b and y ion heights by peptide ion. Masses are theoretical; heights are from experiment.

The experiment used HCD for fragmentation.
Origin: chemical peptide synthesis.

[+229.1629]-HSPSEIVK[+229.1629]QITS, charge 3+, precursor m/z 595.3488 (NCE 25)
207.098 : 24 "y2";
319.677 : 6 "b4++";
320.182 : 6 "y3";
367.229 : 4 "b1";
384.198 : 70 "b5++";
440.740 : 100 "b6++";
448.240 : 10 "y4";
452.787 : 4 "y6++";
454.261 : 8 "b2";
490.274 : 34 "b7++";
509.329 : 2 "y7++";
638.346 : 4 "b4";
668.903 : 92 "b8++";
732.932 : 62 "b9++";
767.389 : 22 "b5";
789.474 : 36 "b10++";
805.498 : 26 "y5";
880.473 : 12 "b6";
904.567 : 14 "y6";
1017.651 : 2 "y7"

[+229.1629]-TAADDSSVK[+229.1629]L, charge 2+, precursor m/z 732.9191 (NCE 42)
331.218 : 71 "b1";
402.255 : 68 "b2";
473.292 : 36 "b3";
489.360 : 78 "y2";
588.319 : 93 "b4";
588.428 : 28 "y3";
667.372 : 38 "b9++";
675.460 : 26 "y4";
703.346 : 100 "b5";
762.492 : 68 "y5";
790.378 : 32 "b6";
877.410 : 33 "b7";
877.519 : 37 "y6";
976.478 : 29 "b8";
992.546 : 22 "y7";
1063.583 : 17 "y8";
1134.620 : 18 "y9"

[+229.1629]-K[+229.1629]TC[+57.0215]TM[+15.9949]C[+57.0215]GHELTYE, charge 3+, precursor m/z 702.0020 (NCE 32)
148.060 : 25 "y1";
294.218 : 6 "b1++";
311.124 : 100 "y2";
412.171 : 19 "y3";
424.757 : 6 "b3++";
525.255 : 6 "y4";
548.798 : 12 "b5++";
587.428 : 6 "b1";
628.814 : 19 "b6++";
657.324 : 81 "b7++";
725.854 : 87 "b8++";
790.375 : 81 "b9++";
846.917 : 25 "b10++";
897.441 : 12 "b11++"

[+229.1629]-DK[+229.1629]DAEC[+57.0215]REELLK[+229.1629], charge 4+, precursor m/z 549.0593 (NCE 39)
245.184 : 3 "y2++";
345.197 : 29 "b1";
351.731 : 8 "b2++";
376.276 : 82 "y1";
409.245 : 100 "b3++";
435.906 : 4 "y8+++";
444.763 : 19 "b4++";
445.236 : 10 "b7+++";
488.250 : 7 "b8+++";
489.360 : 59 "y2";
509.284 : 75 "b5++";
531.264 : 27 "b9+++";
568.959 : 5 "b10+++";
588.834 : 58 "y7++";
602.444 : 36 "y3";
606.654 : 7 "b11+++";
617.013 : 19 "y11+++";
653.355 : 7 "y8++";
688.874 : 60 "y9++";
731.486 : 14 "y4";
746.387 : 12 "y10++";
796.393 : 8 "b9++";
860.529 : 11 "y5";
909.477 : 5 "b11++"

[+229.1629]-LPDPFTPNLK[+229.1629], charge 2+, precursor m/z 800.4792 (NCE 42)
343.254 : 100 "b1";
376.276 : 40 "y1";
440.307 : 4 "b2";
489.360 : 17 "y2";
555.334 : 64 "b3";
603.403 : 7 "y3";
700.456 : 87 "y4";
799.455 : 6 "b5";
801.503 : 21 "y5";
900.503 : 3 "b6";
948.572 : 4 "y6";
1045.624 : 22 "y7";
1257.704 : 4 "y9"